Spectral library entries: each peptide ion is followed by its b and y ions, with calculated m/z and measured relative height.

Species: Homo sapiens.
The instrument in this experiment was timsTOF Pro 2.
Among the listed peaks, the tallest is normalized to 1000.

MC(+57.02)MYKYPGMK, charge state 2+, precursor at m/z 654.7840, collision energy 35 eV
* 292.078 (830) (b2)
* 335.175 (690) (y3)
* 423.119 (250) (b3)
* 432.228 (1000) (y4)
* 586.182 (230) (b4)
* 595.291 (810) (y5)
* 714.277 (450) (b5)
* 723.386 (680) (y6)
* 877.341 (420) (b6)
* 886.449 (450) (y7)
* 1017.490 (330) (y8)
* 1031.415 (360) (b8)
* 1177.520 (280) (y9)

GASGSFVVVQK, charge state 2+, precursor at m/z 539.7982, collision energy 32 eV
* 216.098 (98) (b3)
* 275.171 (464) (y2)
* 360.151 (393) (b5)
* 374.240 (188) (y3)
* 473.308 (821) (y4)
* 507.220 (205) (b6)
* 572.377 (1000) (y5)
* 606.288 (411) (b7)
* 719.445 (322) (y6)
* 806.477 (214) (y7)
* 863.499 (634) (y8)
* 950.531 (607) (y9)

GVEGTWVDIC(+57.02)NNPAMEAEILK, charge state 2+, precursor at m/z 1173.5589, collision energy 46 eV
* 260.197 (1000) (y2)
* 373.281 (684) (y3)
* 444.209 (702) (b5)
* 502.324 (175) (y4)
* 573.361 (193) (y5)
* 630.288 (772) (b6)
* 702.403 (877) (y6)
* 729.357 (895) (b7)
* 833.444 (562) (y7)
* 957.468 (754) (b9)
* 1001.534 (386) (y9)
* 1115.577 (544) (y10)
* 1229.620 (474) (y11)
* 1231.541 (421) (b11)
* 1345.584 (544) (b12)
* 1389.650 (526) (y12)
* 1502.734 (368) (y13)
* 1617.761 (175) (y14)

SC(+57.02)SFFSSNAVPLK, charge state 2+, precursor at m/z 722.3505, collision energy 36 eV
* 260.197 (898) (y2)
* 335.102 (594) (b3)
* 357.250 (1000) (y3)
* 456.318 (623) (y4)
* 527.355 (290) (y5)
* 629.239 (478) (b5)
* 815.462 (594) (y8)
* 962.531 (420) (y9)
* 1196.631 (377) (y11)

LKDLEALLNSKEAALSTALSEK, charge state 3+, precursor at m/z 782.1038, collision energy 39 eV
* 357.213 (363) (b3)
* 363.187 (400) (y3)
* 470.297 (663) (b4)
* 476.271 (150) (y4)
* 505.798 (125) (b9 2+)
* 547.309 (300) (y5)
* 549.314 (438) (b10 2+)
* 599.340 (538) (b5)
* 613.361 (150) (b11 2+)
* 624.346 (125) (y12 2+)
* 648.356 (850) (y6)
* 667.862 (312) (y13 2+)
* 670.377 (1000) (b6)
* 677.882 (538) (b12 2+)
* 724.883 (275) (y14 2+)
* 735.388 (800) (y7)
* 781.425 (288) (y15 2+)
* 783.461 (325) (b7)
* 805.462 (462) (b15 2+)
* 837.967 (712) (y16 2+)
* 848.472 (538) (y8)
* 873.486 (625) (y17 2+)
* 896.545 (350) (b8)
* 919.509 (562) (y9)
* 935.020 (975) (b18 2+)
* 938.007 (137) (y18 2+)
* 990.547 (312) (y10)
* 991.562 (550) (b19 2+)
* 994.549 (125) (y19 2+)
* 1010.588 (125) (b9)
* 1052.063 (888) (y20 2+)
* 1097.620 (275) (b10)
* 1116.110 (337) (y21 2+)
* 1119.589 (750) (y11)
* 1247.684 (375) (y12)
* 1334.716 (312) (y13)
* 1448.759 (337) (y14)
* 1561.843 (337) (y15)

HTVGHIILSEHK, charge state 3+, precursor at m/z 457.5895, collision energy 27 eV
* 207.111 (581) (y3 2+)
* 239.114 (194) (b2)
* 395.204 (742) (b4)
* 488.782 (823) (y8 2+)
* 500.246 (177) (y4)
* 532.263 (709) (b5)
* 613.330 (839) (y5)
* 617.351 (484) (y11 2+)
* 645.347 (791) (b6)
* 726.414 (1000) (y6)
* 871.515 (726) (b8)

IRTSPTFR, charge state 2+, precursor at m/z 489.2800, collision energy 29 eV
* 270.192 (430) (b2)
* 322.187 (63) (y2)
* 423.235 (133) (y3)
* 458.272 (260) (b4)
* 520.288 (177) (y4)
* 607.320 (342) (y5)
* 656.373 (63) (b6)
* 708.367 (1000) (y6)
* 803.441 (411) (b7)